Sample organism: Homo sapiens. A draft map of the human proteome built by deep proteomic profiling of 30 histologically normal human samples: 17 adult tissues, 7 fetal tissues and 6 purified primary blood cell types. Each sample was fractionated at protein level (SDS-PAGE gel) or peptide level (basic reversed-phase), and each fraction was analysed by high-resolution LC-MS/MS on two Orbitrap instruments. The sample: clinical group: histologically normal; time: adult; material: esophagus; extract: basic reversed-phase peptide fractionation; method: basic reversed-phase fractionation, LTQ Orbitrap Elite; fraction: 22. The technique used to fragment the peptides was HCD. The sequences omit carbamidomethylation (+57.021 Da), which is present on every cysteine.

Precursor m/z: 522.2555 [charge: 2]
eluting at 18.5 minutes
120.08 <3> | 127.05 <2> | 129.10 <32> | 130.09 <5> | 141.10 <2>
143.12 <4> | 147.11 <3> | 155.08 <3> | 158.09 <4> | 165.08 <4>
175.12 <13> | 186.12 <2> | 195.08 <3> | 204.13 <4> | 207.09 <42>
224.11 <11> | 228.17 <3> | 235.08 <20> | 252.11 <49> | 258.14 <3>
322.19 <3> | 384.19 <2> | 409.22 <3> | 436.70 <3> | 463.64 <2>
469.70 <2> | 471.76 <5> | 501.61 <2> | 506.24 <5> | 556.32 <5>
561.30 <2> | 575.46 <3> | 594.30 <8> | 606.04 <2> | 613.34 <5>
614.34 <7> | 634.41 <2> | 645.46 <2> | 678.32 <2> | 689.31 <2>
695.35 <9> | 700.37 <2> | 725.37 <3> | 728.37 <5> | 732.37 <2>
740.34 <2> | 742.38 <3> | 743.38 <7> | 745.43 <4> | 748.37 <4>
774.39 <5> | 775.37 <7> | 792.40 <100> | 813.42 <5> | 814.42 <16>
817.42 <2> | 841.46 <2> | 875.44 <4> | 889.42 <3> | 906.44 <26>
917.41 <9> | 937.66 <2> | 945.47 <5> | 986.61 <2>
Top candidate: HNPTANSFR [99%]
Mods: none
Theoretical neutral mass: 1042.4944 Da
Intensity explained: 54%
Cleavages seen: 7 of 8
Species: Homo sapiens
Observed mass: 1042.496 Da
Peak assignments:
| m/z | ion |
|---|---|
| 120.08 | imm F |
| 158.09 | y1-NH3 |
| 175.12 | y1 |
| 224.11 | a2 |
| 235.08 | b2-NH3 |
| 252.11 | b2 |
| 322.19 | y2 |
| 384.19 | internal NPTA |
| 409.22 | y3 |
| 506.24 | y4-NH3 |
| 594.30 | y5 |
| 678.32 | y6-NH3 |
| 695.35 | y6 |
| 774.39 | y7-H2O |
| 775.37 | y7-NH3 |
| 792.40 | y7 |
| 889.42 | y8-NH3 |
| 906.44 | y8 |